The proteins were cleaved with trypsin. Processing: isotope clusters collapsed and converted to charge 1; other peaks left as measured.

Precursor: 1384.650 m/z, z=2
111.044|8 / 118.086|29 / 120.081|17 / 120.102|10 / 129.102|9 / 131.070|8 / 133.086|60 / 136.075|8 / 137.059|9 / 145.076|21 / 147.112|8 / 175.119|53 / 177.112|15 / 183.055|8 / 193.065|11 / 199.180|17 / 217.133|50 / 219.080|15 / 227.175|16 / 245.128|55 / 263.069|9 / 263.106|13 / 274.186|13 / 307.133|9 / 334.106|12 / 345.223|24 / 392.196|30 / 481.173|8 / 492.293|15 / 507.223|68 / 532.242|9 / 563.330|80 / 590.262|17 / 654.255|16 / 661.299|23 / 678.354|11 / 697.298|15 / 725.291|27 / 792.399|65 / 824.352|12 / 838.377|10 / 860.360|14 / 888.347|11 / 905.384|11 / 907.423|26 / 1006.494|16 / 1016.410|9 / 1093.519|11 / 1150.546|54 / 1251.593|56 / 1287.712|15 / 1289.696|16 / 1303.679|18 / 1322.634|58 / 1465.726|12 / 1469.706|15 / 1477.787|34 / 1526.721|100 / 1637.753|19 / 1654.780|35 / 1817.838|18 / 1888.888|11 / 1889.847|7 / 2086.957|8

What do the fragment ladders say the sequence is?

Neutral precursor mass: 2767.285 Da, from m/z 1384.650 at charge 2+.

We read the y series from the C-terminus, starting from water plus a proton (19.018):
y1 175.119: +156.101 = R
y2 274.186: +99.067 = V
y3 345.223: +71.037 = A
y4 492.293: +147.070 = F
y5 563.330: +71.037 = A
y6 678.354: +115.024 = D
y7 792.399: +114.045 = N
y8 907.423: +115.024 = D
y9 1006.494: +99.071 = V
y10 1093.519: +87.025 = S
y11 1150.546: +57.027 = G
y12 1251.593: +101.047 = T
y13 1322.634: +71.041 = A
y14 1469.706: +147.072 = F
y15 1526.721: +57.015 = G
y16 1654.780: +128.059 = Q
y17 1817.838: +163.058 = Y
y18 1888.888: +71.050 = A
From the final y ion to the full peptide (MH+): 879.40 = residues left unassigned

Putting the steps together: [879.40 Da]AYQGFATGSVDNDAFAVR. This is not a full sequence.

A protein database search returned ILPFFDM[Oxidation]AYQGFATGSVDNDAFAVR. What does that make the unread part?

879.40: ILPFFDM[Oxidation], 879.420 by calculation
Calculated mass 2767.295 Da; observed 2767.285 Da.

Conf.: 99%
Assignments: 120.081 [imm(F)]; 136.075 [imm(Y)]; 175.119 [y1]; 199.180 [a2]; 217.133 [internal PF-CO]; 219.080 [internal M[Oxidation]A]; 227.175 [b2]; 245.128 [internal PF]; 263.069 [internal DM[Oxidation]]; 274.186 [y2]; 334.106 [internal DM[Oxidation]A]; 345.223 [y3]; 392.196 [internal PFF]; 481.173 [internal FDM[Oxidation]A]; 492.293 [y4]; 507.223 [internal PFFD]; 563.330 [y5]; 654.255 [internal PFFDM[Oxidation]]; 678.354 [y6]; 725.291 [internal PFFDM[Oxidation]A]; 792.399 [y7]; 907.423 [y8]; 1006.494 [y9]; 1093.519 [y10]; 1150.546 [y11]; 1251.593 [y12]; 1322.634 [y13]; 1469.706 [y14]; 1526.721 [y15]; 1637.753 [y16-NH3]; 1654.780 [y16]; 1817.838 [y17]; 1888.888 [y18]